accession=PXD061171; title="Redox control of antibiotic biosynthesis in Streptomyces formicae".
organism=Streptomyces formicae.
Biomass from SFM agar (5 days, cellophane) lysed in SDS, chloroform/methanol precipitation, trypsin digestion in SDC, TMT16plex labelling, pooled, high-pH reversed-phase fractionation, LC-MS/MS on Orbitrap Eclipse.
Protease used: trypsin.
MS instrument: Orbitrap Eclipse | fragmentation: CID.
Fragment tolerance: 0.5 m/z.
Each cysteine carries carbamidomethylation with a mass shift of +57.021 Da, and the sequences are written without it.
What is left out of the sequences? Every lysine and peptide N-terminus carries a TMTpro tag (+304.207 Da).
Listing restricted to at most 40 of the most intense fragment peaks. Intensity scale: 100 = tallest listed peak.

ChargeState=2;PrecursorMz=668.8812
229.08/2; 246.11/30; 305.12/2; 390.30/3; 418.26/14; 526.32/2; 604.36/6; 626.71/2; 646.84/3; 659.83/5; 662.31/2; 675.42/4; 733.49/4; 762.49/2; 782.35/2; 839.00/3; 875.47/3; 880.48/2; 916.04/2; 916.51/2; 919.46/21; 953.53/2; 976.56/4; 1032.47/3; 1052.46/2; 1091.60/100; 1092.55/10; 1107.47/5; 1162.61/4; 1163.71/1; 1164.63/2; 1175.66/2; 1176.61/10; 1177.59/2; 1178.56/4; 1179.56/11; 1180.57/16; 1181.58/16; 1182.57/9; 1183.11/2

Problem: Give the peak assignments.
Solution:
y(2) +AR	246.11
y(6)	662.31
y(7) +A	733.49
y(8) +W	919.46
b(1) +L	418.26
b(2) +W	604.36
b(3) +A	675.42
b(4) +S	762.49
b(5) +L	875.47
b(6) +T	976.56
b(7) +D	1091.60
b(8) +A	1162.61
y(2)-NH3	229.08
a(1)	390.30
parent-H2O 2+	659.83
b(7) M+1	1092.55
b(8) M+1	1163.71

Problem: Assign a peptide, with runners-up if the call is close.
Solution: LWASLTDAR
Assignment confidence: very high
Other contenders: none close

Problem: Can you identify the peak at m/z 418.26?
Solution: m/z 418.26 is assigned as b(1), that is, the first residue (L), charge 1+.

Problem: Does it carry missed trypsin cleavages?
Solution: It has none.